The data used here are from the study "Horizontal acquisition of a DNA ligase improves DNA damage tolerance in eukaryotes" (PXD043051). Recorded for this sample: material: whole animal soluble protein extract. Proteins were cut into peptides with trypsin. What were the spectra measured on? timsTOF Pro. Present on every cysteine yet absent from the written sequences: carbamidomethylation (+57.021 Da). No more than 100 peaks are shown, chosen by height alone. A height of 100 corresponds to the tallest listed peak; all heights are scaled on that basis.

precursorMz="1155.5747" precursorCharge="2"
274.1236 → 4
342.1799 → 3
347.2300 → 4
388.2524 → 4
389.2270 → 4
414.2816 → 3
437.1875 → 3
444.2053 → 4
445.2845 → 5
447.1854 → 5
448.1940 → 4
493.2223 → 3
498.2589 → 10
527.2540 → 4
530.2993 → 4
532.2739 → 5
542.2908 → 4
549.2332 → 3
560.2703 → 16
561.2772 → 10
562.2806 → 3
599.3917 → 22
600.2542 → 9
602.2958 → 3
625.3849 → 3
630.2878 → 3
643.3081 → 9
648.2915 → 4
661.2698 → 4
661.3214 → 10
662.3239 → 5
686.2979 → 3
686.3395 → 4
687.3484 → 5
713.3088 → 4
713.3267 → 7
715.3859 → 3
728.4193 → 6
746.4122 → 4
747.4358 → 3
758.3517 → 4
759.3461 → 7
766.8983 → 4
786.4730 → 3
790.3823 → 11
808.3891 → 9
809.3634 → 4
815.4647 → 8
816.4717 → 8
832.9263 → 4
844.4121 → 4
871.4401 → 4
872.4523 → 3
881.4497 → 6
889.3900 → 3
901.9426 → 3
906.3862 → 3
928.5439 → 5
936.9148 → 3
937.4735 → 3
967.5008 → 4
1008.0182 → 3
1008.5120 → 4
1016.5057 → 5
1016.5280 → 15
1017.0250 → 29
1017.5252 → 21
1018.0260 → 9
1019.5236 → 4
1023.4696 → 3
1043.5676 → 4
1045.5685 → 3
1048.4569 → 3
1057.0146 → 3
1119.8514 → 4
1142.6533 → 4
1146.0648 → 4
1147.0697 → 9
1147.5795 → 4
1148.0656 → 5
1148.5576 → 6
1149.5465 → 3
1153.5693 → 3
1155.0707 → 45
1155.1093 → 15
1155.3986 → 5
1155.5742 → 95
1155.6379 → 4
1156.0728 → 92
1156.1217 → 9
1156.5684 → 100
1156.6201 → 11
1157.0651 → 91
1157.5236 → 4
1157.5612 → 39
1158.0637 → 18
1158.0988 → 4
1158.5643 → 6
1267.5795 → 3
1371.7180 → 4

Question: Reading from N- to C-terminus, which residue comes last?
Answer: Arginine, symbol R.

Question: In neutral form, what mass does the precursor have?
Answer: Subtract 1.00728 from the m/z and multiply the result by 2: 2309.135 Da.

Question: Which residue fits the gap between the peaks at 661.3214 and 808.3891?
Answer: Delta = 147.0677; match: phenylalanine (F) (residue mass 147.0684).

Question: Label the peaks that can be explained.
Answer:
599.3917 y5
728.4193 y6
815.4647 y7
928.5439 y8
1043.5676 y9
1142.6533 y10
1371.7180 y12
1016.5280 y18 2+
447.1854 b4
560.2703 b5
661.3214 b6
808.3891 b7
1267.5795 b11
1008.0182 y18-NH3 2+
643.3081 b6-H2O
790.3823 b7-H2O
532.2739 a5
1147.0697 p-NH3 2+
1155.5742 p 2+
530.2993 int. PALTF
561.2772 b5 M+1
562.2806 b5 M+2
662.3239 b6 M+1
816.4717 y7 M+1
1008.5120 y18-NH3 2+ M+1
1017.0250 y18 2+ M+1
1017.5252 y18 2+ M+2
1018.0260 y18 2+ M+3
1147.5795 p-NH3 2+ M+1
1156.0728 p 2+ M+1
1156.5684 p 2+ M+2
1157.0651 p 2+ M+3

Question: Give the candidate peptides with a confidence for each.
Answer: YDPALTFMDNVDLSEPILTR, probability 0.99

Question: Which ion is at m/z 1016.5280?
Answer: m/z 1016.5280 = y18 2+; the last 18 residues (PALTFMDNVDLSEPILTR), charge 2+.

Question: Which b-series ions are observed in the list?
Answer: b4, b5, b6, b7 and b11.

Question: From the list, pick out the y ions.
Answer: y5, y6, y7, y8, y9, y10, y12 and y18.